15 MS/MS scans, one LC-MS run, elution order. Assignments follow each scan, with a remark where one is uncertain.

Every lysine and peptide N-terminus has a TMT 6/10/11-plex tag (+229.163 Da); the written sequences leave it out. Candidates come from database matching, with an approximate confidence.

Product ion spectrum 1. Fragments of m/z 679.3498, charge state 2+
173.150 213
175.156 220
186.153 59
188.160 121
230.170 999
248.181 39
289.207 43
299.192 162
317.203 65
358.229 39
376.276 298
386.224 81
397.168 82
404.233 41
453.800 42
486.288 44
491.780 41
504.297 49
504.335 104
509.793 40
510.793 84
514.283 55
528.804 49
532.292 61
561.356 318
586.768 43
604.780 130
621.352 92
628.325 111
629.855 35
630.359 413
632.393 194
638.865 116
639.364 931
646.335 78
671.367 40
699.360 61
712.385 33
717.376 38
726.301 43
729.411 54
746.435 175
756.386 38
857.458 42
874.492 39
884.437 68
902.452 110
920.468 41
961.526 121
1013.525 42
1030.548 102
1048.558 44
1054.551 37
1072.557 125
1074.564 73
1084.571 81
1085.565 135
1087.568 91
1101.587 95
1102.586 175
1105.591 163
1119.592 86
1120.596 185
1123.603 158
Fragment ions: {"376.276": "y1 +K", "504.335": "y2 +Q", "561.356": "y3 +G", "632.393": "y4 +A", "746.435": "y5 +N", "874.492": "y6 +Q", "961.526": "y7 +S", "397.168": "b1 +S(ph)", "726.301": "b4 +SQN", "729.411": "y5-NH3", "386.224": "b2-H3PO4", "514.283": "b3-H3PO4", "628.325": "b4-H3PO4", "699.360": "b5-H3PO4", "756.386": "b6-H3PO4", "884.437": "b7-H3PO4", "630.359": "prec-H3PO4(2+)", "230.170": "intact tag"}
Suggested sequence: S(ph)SQNAGQK 98%
Chemical formula: C47[13C]8H95N14[15N]2O21P | Order taken from the database: none

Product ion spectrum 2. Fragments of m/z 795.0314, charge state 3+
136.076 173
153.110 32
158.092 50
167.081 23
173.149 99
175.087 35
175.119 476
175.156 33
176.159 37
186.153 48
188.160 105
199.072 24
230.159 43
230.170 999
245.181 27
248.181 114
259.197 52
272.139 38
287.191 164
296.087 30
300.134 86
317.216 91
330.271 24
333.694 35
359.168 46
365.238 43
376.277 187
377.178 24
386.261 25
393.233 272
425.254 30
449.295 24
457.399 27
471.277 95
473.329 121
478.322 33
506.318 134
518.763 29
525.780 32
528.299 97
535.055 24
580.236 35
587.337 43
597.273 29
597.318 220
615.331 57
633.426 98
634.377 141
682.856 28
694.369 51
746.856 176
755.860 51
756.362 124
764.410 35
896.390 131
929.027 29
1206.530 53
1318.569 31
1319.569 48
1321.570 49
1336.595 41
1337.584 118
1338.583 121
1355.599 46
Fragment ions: {"175.119": "y1 +R", "633.426": "y3 +TK", "317.216": "y3(2+)", "425.254": "y5(2+) +TD", "393.233": "b1 +Y", "506.318": "b2 +L", "634.377": "b3 +Q", "158.092": "y1-NH3", "1321.570": "b10-H3PO4", "365.238": "a1", "478.322": "a2", "136.076": "Imm-Y", "230.170": "intact tag"}
Suggested sequence: YLQSGS(ph)EDDDDTDTKR 55%; else YLQS(ph)GSEDDDDTDTKR 40%

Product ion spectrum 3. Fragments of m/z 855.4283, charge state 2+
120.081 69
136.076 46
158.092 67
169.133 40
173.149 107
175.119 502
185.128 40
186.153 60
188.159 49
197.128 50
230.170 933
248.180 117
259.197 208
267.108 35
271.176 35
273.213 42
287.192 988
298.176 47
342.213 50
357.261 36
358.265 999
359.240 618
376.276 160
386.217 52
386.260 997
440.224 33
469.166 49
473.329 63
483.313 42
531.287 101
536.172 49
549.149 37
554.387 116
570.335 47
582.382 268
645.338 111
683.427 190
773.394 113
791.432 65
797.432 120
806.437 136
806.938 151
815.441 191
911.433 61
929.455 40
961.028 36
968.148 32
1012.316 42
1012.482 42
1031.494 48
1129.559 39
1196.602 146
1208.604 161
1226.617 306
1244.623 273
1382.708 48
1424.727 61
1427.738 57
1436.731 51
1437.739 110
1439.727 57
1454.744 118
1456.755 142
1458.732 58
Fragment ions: {"175.119": "y1 +R", "359.240": "y3 +AL", "531.287": "y5 +GD", "645.338": "y6 +N", "773.394": "y7 +Q", "287.192": "b1 +G", "386.260": "b2 +V", "483.313": "b3 +P", "582.382": "b4 +V", "683.427": "b5 +T", "158.092": "y1-NH3", "271.176": "y2-NH3", "342.213": "y3-NH3", "1129.559": "y11-H3PO4", "1226.617": "y12-H3PO4", "259.197": "a1", "358.265": "a2", "554.387": "a4", "806.437": "prec-H3PO4(2+)", "169.133": "internal VP-CO", "185.128": "internal AL", "197.128": "internal VP", "298.176": "internal PVT", "230.170": "intact tag", "806.938": "prec-H3PO4(2+) isotope"}
Suggested sequence: GVPVTS(ph)SQNGDALR 55%; else GVPVTSS(ph)QNGDALR 35%; else GVPVT(ph)SSQNGDALR 5%

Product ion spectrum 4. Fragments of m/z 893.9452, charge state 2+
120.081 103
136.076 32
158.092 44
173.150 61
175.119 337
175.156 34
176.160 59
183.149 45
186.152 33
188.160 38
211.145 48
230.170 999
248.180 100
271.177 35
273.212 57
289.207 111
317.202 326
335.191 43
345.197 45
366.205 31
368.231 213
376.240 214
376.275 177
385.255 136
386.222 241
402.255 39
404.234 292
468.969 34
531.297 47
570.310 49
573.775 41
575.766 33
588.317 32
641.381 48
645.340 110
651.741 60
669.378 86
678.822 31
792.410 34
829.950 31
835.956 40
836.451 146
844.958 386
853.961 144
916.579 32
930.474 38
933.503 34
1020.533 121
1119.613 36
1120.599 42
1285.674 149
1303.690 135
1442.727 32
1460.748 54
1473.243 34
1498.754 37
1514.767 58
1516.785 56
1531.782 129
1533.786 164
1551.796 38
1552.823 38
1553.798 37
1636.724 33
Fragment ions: {"175.119": "y1 +R", "385.255": "y3 +PL", "933.503": "y9", "1020.533": "y10 +S", "317.202": "b1 +S", "404.234": "b2 +S", "158.092": "y1-NH3", "271.177": "y2-NH3", "368.231": "y3-NH3", "1285.674": "y13-H3PO4", "386.222": "b2-H2O", "570.310": "b4-H3PO4", "669.378": "b5-H3PO4", "930.474": "b8-H3PO4", "289.207": "a1", "376.240": "a2", "844.958": "prec-H3PO4(2+)", "183.149": "internal PL-CO", "211.145": "internal PL", "230.170": "intact tag"}
Suggested sequence: SSPS(ph)VSSSVSSTPLR 60%; else SS(ph)PSVSSSVSSTPLR 35%

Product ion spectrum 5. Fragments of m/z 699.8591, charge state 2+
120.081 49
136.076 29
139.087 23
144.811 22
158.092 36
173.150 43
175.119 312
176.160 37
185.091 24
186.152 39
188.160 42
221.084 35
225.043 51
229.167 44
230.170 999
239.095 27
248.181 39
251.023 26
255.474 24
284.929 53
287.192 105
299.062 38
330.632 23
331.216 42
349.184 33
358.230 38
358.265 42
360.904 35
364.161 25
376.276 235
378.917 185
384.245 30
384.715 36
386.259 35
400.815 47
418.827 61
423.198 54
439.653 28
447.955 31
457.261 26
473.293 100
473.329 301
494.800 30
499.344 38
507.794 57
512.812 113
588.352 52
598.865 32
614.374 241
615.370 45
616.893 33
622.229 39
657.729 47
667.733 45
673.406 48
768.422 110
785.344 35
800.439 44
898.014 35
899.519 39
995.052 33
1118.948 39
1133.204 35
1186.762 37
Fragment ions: {"175.119": "y1 +R", "331.216": "y2 +R", "785.344": "y5 +WST(ph)", "287.192": "b1 +G", "614.374": "b4 +DLV", "800.439": "b5 +W", "158.092": "y1-NH3", "899.519": "y7-H3PO4", "230.170": "intact tag"}
Suggested sequence: GDLVWST(ph)RR 50%; else GDLVWS(ph)TRR 45%

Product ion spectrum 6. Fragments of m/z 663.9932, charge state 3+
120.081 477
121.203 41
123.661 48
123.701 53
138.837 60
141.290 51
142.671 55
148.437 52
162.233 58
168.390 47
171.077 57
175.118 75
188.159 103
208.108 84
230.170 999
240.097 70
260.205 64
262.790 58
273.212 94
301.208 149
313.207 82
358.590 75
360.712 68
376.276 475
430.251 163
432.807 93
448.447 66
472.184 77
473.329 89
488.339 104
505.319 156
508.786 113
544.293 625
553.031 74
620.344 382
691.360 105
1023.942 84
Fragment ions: {"376.276": "y1 +K", "505.319": "y2 +E", "620.344": "y3 +D", "301.208": "b1 +A", "430.251": "b2 +E", "544.293": "b3 +N", "691.360": "b4 +F", "273.212": "a1", "120.081": "Imm-F", "230.170": "intact tag"}
Suggested sequence: AENFSQSS(ph)PIDEK 60%; else AENFS(ph)QSSPIDEK 25%; else AENFSQS(ph)SPIDEK 15%

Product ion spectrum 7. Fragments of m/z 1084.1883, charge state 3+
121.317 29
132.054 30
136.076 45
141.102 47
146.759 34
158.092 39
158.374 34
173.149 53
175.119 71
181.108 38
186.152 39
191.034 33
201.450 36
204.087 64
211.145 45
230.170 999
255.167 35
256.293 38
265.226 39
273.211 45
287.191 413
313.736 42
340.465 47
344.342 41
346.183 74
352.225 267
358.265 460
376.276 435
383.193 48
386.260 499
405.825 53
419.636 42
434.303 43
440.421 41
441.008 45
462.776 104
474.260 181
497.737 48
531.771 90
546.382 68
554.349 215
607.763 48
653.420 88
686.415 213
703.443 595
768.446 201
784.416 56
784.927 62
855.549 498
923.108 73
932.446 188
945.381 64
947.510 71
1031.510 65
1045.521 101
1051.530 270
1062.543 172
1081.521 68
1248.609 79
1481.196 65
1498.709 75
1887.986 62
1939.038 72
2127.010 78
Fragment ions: {"376.276": "y1 +K", "703.443": "y4 +GNR", "352.225": "y4(2+)", "947.510": "y6 +ED", "474.260": "y6(2+)", "1062.543": "y7 +D", "531.771": "y7(2+)", "1248.609": "y9 +AD", "287.191": "b1 +G", "386.260": "b2 +V", "554.349": "b4 +PA", "653.420": "b5 +V", "768.446": "b6 +D", "462.776": "b7(2+) +R", "686.415": "y4-NH3", "1045.521": "y7-NH3", "358.265": "a2", "1051.530": "prec-H3PO4(3+)", "383.193": "internal PAVD", "136.076": "Imm-Y", "230.170": "intact tag"}
Suggested sequence: GVPAVDRQNSETLY(ph)YADDEDGNRK 25%; else GVPAVDRQNSETLYY(ph)ADDEDGNRK 25%; else GVPAVDRQNS(ph)ETLYYADDEDGNRK 25%; else GVPAVDRQNSET(ph)LYYADDEDGNRK 15%

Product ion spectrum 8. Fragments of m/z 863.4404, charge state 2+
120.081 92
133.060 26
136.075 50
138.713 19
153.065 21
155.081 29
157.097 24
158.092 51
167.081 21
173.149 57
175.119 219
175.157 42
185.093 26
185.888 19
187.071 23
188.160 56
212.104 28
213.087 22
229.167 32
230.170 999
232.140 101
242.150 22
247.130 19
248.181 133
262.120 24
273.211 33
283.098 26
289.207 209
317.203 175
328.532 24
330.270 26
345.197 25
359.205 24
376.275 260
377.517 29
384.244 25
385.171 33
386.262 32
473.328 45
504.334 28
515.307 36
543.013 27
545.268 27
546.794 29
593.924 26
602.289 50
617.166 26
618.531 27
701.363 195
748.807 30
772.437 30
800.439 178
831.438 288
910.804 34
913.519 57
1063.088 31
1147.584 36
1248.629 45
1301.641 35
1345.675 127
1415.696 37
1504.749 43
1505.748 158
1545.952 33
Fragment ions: {"175.119": "y1 +R", "317.203": "b1 +S", "515.307": "b3 +PT", "701.363": "b5 +GE", "800.439": "b6 +V", "913.519": "b7 +I", "158.092": "y1-NH3", "359.205": "y3-CH4SO", "545.268": "y5-CH4SO", "602.289": "y6-CH4SO", "1248.629": "y12-CH4SO", "1345.675": "y13-CH4SO", "289.207": "a1", "386.262": "a2", "772.437": "a6", "831.438": "prec-CH4SO(2+)", "262.120": "internal FGG", "385.171": "internal PTGE", "120.081": "Imm-F", "230.170": "intact tag"}
Suggested sequence: SPTGEVIFGGETM(ox)R 90%
Chemical formula: C71[13C]4H121N18[15N]O25S | Species: Arabidopsis thaliana | Order taken from the database: P2-T3, G4-E5, F8-M13

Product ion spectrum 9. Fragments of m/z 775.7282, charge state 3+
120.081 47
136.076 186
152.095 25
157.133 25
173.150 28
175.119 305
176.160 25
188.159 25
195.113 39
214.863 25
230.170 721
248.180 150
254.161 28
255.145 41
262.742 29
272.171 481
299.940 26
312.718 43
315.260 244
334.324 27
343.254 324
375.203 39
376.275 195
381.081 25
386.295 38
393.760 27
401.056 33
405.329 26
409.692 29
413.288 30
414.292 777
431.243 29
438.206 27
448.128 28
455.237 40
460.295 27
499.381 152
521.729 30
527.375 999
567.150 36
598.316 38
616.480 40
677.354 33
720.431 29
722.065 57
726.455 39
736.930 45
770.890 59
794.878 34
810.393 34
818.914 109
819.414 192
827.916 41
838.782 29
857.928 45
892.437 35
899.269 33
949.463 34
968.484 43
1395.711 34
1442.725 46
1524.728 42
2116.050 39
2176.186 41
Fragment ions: {"175.119": "y1 +R", "272.171": "y2 +P", "343.254": "b1 +I", "414.292": "b2 +A", "527.375": "b3 +L", "254.161": "y2-H2O", "255.145": "y2-NH3", "455.237": "y4-H3PO4", "315.260": "a1", "386.295": "a2", "499.381": "a3", "195.113": "internal PP", "136.076": "Imm-Y", "230.170": "intact tag"}
Suggested sequence: IALPPPTYATQSM(ox)RNS(ph)PR 85%
Chemical formula: C95[13C]4H163N27[15N]O32PS | Order taken from the database: P4-S16

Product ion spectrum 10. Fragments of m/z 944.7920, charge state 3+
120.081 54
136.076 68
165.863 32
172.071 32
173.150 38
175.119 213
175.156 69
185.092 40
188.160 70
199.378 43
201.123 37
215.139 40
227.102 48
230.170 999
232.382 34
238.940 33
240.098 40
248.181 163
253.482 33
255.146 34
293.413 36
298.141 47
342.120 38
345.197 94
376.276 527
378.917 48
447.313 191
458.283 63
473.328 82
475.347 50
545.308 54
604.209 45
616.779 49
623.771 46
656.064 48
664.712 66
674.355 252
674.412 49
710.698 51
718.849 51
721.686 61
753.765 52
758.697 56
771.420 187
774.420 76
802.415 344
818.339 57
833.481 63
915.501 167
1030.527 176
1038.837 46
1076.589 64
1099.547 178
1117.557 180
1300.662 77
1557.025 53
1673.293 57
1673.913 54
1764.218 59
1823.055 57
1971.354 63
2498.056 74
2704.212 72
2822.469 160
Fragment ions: {"376.276": "y1 +K", "447.313": "y2 +A", "345.197": "b1 +D", "458.283": "b2 +L", "545.308": "b3 +S", "674.355": "b4 +E", "802.415": "b5 +Q", "915.501": "b6 +L", "1030.527": "b7 +D", "1117.557": "b8 +S", "1099.547": "b8-H2O", "774.420": "a5", "230.170": "intact tag"}
Suggested sequence: DLSEQLDSVTLENGSQSS(ph)GEAK 35%; else DLSEQLDSVTLENGSQS(ph)SGEAK 30%; else DLSEQLDSVTLENGS(ph)QSSGEAK 15%; else DLSEQLDSVT(ph)LENGSQSSGEAK 10%

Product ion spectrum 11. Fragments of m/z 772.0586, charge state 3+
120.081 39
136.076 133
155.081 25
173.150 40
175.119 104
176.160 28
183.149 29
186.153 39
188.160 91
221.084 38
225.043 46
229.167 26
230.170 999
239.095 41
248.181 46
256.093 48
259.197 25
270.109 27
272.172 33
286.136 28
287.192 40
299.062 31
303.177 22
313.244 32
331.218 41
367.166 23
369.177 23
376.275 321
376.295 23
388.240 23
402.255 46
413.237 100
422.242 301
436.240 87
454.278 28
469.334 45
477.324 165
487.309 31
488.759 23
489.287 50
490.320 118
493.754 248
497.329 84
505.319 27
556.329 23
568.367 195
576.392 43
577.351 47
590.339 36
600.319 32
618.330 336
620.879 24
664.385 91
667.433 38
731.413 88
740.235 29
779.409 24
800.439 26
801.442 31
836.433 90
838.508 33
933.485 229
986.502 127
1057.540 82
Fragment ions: {"376.275": "y1 +K", "490.320": "y2 +N", "577.351": "y3 +S", "664.385": "y4 +S", "779.409": "y5 +D", "836.433": "y6 +G", "933.485": "y7 +P", "331.218": "b1 +T", "402.255": "b2 +A", "489.287": "b3 +S", "618.330": "b4 +E", "731.413": "b5 +I", "600.319": "b4-H2O", "800.439": "b6-H3PO4", "986.502": "b8-H3PO4", "1057.540": "b9-H3PO4", "590.339": "a4", "270.109": "internal PGD", "413.237": "internal DALI", "230.170": "intact tag"}
Suggested sequence: TASEIS(ph)ADALIPGDSSNK 99%
Chemical formula: C89[13C]8H163N22[15N]2O38P | Order taken from the database: S6-I11

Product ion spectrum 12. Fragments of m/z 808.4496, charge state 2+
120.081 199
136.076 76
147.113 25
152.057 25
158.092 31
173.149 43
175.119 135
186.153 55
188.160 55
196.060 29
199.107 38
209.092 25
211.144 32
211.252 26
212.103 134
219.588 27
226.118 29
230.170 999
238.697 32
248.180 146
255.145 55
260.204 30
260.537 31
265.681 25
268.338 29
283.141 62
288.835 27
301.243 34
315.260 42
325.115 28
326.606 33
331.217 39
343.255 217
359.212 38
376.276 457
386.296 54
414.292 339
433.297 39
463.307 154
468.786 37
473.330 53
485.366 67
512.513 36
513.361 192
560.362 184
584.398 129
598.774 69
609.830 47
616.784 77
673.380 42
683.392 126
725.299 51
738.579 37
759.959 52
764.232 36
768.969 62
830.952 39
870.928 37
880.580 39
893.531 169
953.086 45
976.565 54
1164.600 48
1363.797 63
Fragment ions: {"376.276": "y1 +K", "463.307": "y2 +S", "560.362": "y3 +P", "343.255": "b1 +L", "414.292": "b2 +A", "513.361": "b3 +V", "584.398": "b4 +A", "315.260": "a1", "386.296": "a2", "485.366": "a3", "120.081": "Imm-F", "230.170": "intact tag"}
Suggested sequence: LAVATGFS(ph)PSK 70%; else LAVAT(ph)GFSPSK 30%

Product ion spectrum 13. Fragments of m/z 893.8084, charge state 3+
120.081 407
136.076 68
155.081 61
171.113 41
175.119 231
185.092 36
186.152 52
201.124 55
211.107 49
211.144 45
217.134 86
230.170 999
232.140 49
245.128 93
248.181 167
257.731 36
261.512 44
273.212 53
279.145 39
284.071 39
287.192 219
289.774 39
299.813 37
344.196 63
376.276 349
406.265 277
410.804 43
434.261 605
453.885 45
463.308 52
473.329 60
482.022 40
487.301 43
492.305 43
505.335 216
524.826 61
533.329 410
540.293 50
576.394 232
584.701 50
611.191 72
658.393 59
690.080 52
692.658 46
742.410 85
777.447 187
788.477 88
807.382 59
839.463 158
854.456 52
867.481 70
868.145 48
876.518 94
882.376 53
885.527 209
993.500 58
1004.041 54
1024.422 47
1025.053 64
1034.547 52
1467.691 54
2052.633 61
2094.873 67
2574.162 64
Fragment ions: {"376.276": "y1 +K", "463.308": "y2 +S", "576.394": "y3 +L", "788.477": "y5 +PD", "885.527": "y6 +P", "287.192": "b1 +G", "434.261": "b2 +F", "533.329": "b3 +V", "777.447": "b5 +PF", "876.518": "b6 +V", "1025.053": "y17-H3PO4(2+)", "406.265": "a2", "505.335": "a3", "155.081": "internal PG", "201.124": "internal LS", "217.134": "internal PF-CO", "245.128": "internal PF", "344.196": "internal FVP", "120.081": "Imm-F", "230.170": "intact tag"}
Suggested sequence: GFVPFVPGS(ph)PTERNPPDLSK 80%; else GFVPFVPGSPT(ph)ERNPPDLSK 15%

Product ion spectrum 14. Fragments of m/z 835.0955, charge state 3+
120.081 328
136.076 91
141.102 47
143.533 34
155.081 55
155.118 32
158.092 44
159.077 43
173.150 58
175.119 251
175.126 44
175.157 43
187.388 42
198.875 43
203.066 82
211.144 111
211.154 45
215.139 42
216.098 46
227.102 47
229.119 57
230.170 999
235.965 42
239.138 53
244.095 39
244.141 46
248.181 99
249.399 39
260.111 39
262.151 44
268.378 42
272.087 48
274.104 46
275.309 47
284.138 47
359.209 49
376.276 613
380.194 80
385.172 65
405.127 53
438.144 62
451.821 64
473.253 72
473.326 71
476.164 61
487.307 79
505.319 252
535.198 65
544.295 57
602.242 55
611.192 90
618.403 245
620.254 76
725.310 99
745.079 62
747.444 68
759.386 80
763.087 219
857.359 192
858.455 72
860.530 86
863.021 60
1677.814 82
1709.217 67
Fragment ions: {"376.276": "y1 +K", "505.319": "y2 +E", "618.403": "y3 +L", "747.444": "y4 +E", "860.530": "y5 +L", "487.307": "y6(2+) +I", "857.359": "b6", "473.253": "b3-H3PO4", "544.295": "b4-H3PO4", "725.310": "b5-H2O", "759.386": "b6-H3PO4", "858.455": "b7-H3PO4", "274.104": "internal DSA", "230.170": "intact tag"}
Suggested sequence: SSS(ph)ATNVSDSADVILELEK 50%; else SS(ph)SATNVSDSADVILELEK 35%; else S(ph)SSATNVSDSADVILELEK 10%

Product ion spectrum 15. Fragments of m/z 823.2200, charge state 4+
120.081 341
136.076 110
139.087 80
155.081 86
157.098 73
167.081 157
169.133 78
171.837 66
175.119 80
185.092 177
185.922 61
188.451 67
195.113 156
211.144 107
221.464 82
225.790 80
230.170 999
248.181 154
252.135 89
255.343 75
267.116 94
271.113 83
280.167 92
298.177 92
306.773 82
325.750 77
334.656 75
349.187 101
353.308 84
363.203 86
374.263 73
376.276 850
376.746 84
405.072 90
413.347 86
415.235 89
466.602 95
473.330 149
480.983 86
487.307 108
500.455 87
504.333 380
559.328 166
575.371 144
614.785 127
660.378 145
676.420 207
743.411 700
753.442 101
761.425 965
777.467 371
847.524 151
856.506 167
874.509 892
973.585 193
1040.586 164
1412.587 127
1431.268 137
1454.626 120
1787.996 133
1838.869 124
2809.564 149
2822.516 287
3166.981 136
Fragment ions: {"376.276": "y1 +K", "504.333": "y2 +Q", "575.371": "y3 +A", "676.420": "y4 +T", "777.467": "y5 +T", "973.585": "y7 +PV", "559.328": "b3 +SIE", "660.378": "b4 +T", "761.425": "b5 +T", "874.509": "b6 +I", "743.411": "b5-H2O", "856.506": "b6-H2O", "1040.586": "b8-H3PO4", "155.081": "internal PG", "157.098": "internal SP-CO", "167.081": "internal SP-H2O", "185.092": "internal SP", "195.113": "internal PP", "211.144": "internal IP", "252.135": "internal PPG", "280.167": "internal PLS-H2O", "298.177": "internal PLS", "349.187": "internal PPPG", "230.170": "intact tag"}
Suggested sequence: SIETTIPS(ph)IILPPPPPGPLSPVTTAQK 75%; else SIETTIPSIILPPPPPGPLS(ph)PVTTAQK 15%

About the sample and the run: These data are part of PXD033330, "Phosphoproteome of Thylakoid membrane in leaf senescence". Derived from Arabidopsis thaliana. The study asks how the thylakoid kinase STN7 affects leaf senescence in Arabidopsis. Thylakoid membrane proteomes and phosphoproteomes from wild type and stn7 mutant leaves across senescence were compared using 6-plex TMT labelling, with all conditions mixed in each run. Digest: trypsin. Acquisition was done on Q Exactive.